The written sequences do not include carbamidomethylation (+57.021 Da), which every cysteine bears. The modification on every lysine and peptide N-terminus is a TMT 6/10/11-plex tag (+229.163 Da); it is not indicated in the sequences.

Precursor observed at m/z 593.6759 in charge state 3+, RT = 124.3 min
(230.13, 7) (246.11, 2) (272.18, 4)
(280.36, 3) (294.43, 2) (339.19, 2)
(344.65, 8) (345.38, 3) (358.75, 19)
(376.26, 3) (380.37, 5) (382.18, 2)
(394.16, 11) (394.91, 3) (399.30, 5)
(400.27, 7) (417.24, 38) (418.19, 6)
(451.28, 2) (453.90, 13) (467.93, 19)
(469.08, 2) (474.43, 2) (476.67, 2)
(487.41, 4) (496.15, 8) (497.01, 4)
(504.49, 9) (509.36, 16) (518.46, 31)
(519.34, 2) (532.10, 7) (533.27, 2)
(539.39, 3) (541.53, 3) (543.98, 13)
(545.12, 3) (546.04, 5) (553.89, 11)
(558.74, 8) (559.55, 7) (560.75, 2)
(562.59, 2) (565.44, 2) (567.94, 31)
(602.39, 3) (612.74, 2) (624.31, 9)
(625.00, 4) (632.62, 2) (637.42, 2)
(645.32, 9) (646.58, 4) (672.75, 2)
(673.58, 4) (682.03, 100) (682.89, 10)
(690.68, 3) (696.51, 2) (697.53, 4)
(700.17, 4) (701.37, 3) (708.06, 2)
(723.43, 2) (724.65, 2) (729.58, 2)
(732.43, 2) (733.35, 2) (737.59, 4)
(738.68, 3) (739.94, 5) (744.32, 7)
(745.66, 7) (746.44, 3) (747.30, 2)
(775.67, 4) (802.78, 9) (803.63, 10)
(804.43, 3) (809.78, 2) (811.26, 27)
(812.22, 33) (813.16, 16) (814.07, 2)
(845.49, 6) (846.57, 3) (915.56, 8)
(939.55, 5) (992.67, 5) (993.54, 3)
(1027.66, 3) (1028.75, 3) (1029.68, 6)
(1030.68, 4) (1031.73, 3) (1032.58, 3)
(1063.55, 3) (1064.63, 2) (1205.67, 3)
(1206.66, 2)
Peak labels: 417.24 (y3 +QNR); 645.32 (y5 +ID); 744.32 (y6 +V); 845.49 (y7 +T); 1063.55 (y9 +AF); 358.75 (b2++ +KE); 394.16 (b3++ +A); 467.93 (b4++ +F); 518.46 (b5++ +T); 567.94 (b6++ +V); 624.31 (b7++ +I); 682.03 (b8++ +D); 802.78 (b10++ +QN); 509.36 (b5-H2O++); 418.19 (y3 iso1); 846.57 (y7 iso1); 1064.63 (y9 iso1)
First choice: KEAFTVIDQNR 99%
Mass error: -1.9 ppm
Matched intensity: 44%
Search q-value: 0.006

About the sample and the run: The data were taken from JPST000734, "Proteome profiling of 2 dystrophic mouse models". Species of origin: Mus musculus. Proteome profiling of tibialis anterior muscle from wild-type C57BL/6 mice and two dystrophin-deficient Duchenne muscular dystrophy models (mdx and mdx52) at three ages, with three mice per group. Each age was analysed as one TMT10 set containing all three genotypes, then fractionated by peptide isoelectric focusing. Recorded for this sample: strain: C57BL/6 background; material: tibialis anterior muscle; health: mixed: healthy and Duchenne muscular dystrophy models; time: 16 weeks of age; multiplexed genotypes: wild type, mdx, mdx52 (3 mice each). Proteolytic enzyme: trypsin. Recorded with CID fragmentation (instrument: Q Exactive). Low-resolution MS/MS; allow 0.5 m/z on fragment masses.